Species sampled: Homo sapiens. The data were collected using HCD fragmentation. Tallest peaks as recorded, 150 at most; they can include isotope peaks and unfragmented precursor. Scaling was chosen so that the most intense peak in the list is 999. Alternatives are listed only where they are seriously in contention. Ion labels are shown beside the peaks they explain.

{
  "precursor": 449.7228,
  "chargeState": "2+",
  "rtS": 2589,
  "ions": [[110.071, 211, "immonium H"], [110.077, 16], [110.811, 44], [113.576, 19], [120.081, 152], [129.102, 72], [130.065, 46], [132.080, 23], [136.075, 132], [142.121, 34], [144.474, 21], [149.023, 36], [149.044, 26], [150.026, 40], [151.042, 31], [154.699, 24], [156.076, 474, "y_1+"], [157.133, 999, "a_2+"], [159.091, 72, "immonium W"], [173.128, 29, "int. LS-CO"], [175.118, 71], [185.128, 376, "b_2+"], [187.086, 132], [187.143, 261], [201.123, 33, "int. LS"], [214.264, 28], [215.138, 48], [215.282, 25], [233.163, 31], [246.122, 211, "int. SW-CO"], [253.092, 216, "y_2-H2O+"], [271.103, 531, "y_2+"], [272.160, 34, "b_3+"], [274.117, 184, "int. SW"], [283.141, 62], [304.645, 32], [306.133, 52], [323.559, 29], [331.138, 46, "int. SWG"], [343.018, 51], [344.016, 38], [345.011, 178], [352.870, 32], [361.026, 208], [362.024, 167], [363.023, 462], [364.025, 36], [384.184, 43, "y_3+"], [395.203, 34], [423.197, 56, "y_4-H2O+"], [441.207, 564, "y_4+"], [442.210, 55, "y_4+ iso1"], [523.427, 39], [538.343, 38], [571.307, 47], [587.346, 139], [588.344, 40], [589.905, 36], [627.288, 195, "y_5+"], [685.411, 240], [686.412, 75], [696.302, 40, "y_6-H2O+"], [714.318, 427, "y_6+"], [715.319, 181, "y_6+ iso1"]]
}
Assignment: ALSWGIDH [99%]
Mods: none | Calculated mass: 897.4345 Da | Explained intensity: 60% | Protein: EEF1A lysine methyltransferase 3 (EEF1AKMT3, Q96AZ1) | Location: 130-137 | Protein's organism: Homo sapiens | Measured neutral mass: 897.431 Da | Order taken from the database: A1-L2